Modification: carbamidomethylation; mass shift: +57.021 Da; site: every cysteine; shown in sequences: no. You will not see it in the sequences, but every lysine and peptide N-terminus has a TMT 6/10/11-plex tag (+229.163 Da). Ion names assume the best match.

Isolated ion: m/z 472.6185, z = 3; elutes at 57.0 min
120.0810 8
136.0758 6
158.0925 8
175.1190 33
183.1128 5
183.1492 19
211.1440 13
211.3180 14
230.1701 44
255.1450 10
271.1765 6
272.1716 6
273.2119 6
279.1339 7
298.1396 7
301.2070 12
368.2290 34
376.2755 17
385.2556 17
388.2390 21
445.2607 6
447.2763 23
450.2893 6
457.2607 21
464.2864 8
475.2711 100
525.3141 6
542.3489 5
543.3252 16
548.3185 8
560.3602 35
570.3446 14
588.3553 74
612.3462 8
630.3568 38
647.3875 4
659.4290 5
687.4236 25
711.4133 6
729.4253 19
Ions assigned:
- y1, 175.1190
- y3, 385.2556
- y5, 543.3252
- y6, 630.3568
- y7, 729.4253
- b1, 301.2070
- b2, 388.2390
- b3, 475.2711
- b4, 588.3553
- b5, 687.4236
- y1-NH3, 158.0925
- y2-NH3, 271.1765
- y3-NH3, 368.2290
- y5-H2O, 525.3141
- y6-H2O, 612.3462
- y7-H2O, 711.4133
- b3-H2O, 457.2607
- b4-H2O, 570.3446
- a1, 273.2119
- a3, 447.2763
- a4, 560.3602
- a5, 659.4290
- internal PI-CO, 183.1492
- internal PI, 211.1440
- whole tag, 230.1701
Sequence: ASSIVVSGTPIR
Est. probability: 0.99
PTMs: only the fixed ones; Error: -0.7 ppm; Explained intensity: 84%; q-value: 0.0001; Protein: Fumarylacetoacetase (Fah, P35505); Protein positions: 163-174; Protein's organism: Mus musculus; Precursor neutral mass: 1414.834 Da; Residues the ladder does not order: G8-T9, P10-I11

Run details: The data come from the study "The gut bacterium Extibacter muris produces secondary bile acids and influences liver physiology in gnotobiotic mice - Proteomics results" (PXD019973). Origin (species): Mus musculus. Mice were colonized from birth with the minimal microbiota Oligo-MM with or without Extibacter muris and fed a low-fat or high-fat diet for eight weeks. Liver proteomes were measured by TMT-labelled untargeted proteomics to assess the effect of E. muris colonization. Experimental condition: material: liver. Proteins were digested with trypsin. What were the spectra measured on? Q Exactive HF.